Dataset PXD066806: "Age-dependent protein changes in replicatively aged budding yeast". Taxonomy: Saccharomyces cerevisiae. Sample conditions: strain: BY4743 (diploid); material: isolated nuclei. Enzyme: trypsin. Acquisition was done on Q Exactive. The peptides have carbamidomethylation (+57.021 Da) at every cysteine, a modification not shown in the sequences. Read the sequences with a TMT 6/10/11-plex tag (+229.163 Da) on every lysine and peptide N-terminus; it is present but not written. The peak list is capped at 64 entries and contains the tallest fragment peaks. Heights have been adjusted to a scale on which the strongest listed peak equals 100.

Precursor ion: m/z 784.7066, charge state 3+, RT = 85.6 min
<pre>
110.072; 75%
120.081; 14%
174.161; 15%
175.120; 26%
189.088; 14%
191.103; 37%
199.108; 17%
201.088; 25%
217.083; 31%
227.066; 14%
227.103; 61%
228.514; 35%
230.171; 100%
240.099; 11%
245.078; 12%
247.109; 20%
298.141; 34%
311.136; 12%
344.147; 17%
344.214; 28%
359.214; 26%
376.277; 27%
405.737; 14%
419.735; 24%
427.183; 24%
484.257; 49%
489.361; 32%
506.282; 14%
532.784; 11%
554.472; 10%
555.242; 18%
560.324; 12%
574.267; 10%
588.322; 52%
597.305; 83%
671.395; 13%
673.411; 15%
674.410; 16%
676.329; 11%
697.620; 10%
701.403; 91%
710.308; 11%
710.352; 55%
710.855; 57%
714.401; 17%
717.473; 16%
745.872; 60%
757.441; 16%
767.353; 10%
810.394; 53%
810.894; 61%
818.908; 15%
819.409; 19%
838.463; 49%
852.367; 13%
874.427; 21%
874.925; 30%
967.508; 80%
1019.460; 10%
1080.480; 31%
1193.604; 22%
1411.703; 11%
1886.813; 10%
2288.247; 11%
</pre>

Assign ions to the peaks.
Imm-H at 110.072; internal DT-CO at 189.088; y(2) at 191.103; internal EP-CO at 199.108; internal EA at 201.088; internal DT at 217.083; internal ED-H2O at 227.066; internal EP at 227.103; whole tag at 230.171; internal ED at 245.078; internal PEA at 298.141; internal VED at 344.147; b(6) 2+ at 419.735; internal EPEA at 427.183; b(7) 2+ at 484.257; b(8) 2+ at 532.784; internal PEAEQ at 555.242; a(4) at 560.324; b(4) at 588.322; b(9) 2+ at 597.305; a(5) at 673.411; b(5) at 701.403; b(11) 2+ at 710.352; b(11) 2+ iso1 at 710.855; b(12) 2+ at 745.872; b(13) 2+ at 810.394; b(13) 2+ iso1 at 810.894; b(6) at 838.463; b(14) 2+ at 874.427; b(14) 2+ iso1 at 874.925; b(7) at 967.508; b(9) at 1193.604

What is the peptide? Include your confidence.
GETAIHEPEPEAEQAVEDTA [99%]